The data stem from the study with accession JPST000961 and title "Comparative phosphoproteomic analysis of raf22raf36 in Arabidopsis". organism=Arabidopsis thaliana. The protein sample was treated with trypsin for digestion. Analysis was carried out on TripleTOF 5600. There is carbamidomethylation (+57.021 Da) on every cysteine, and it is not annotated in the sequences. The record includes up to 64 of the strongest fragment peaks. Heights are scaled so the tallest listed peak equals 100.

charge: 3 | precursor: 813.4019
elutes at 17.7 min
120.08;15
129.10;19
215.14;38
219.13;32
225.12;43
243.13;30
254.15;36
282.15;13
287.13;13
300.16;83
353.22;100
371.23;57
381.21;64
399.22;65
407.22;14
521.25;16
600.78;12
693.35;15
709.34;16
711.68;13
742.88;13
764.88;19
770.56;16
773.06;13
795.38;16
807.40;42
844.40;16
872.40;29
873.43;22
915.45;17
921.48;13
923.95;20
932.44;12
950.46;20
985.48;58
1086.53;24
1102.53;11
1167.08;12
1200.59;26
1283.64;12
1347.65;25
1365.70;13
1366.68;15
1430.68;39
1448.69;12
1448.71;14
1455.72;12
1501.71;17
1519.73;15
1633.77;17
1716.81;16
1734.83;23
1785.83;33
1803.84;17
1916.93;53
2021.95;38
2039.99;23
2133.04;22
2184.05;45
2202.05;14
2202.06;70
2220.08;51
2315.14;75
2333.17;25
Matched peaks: 120.08 [F immonium] | 215.14 [a2] | 219.13 [y2] | 225.12 [b2-H2O] | 243.13 [b2] | 254.15 [internal GVP] | 282.15 [b3-H2O] | 287.13 [internal TAN] | 300.16 [b3] | 371.23 [a4] | 381.21 [b4-H2O] | 399.22 [b4] | 407.22 [y4] | 521.25 [y5] | 693.35 [y7] | 709.34 [internal PIVM[+15.9949]HD] | 742.88 [b13^2+] | 807.40 [p-H2O^3+] | 873.43 [b16^2+] | 923.95 [b17^2+] | 950.46 [b18-H2O^2+] | 1167.08 [b22^2+] | 1365.70 [b12-H2O] | 2021.95 [y19-H2O] | 2039.99 [y19] | 2133.04 [b20] | 2202.06 [b21-H2O] | 2220.08 [b21] | 2315.14 [b22-H2O] | 2333.17 [b22]
Matches: {"ELGVPIVM[+15.9949]HDYLTGGFTANTSLS": "98%"}
Modifications: oxidation on M8
Formula: C108H168N26O36S
Calculated mass: 2437.1835 Da
Share of listed intensity explained: 56%
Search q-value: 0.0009
From protein: Ribulose bisphosphate carboxylase large chain (rbcL, O03042)
Location: 259-281
Taxon: Arabidopsis thaliana
Termini: one end was not made by the enzyme
Order not fixed by the main ion series: E1-L2, P5-T13, G14-F16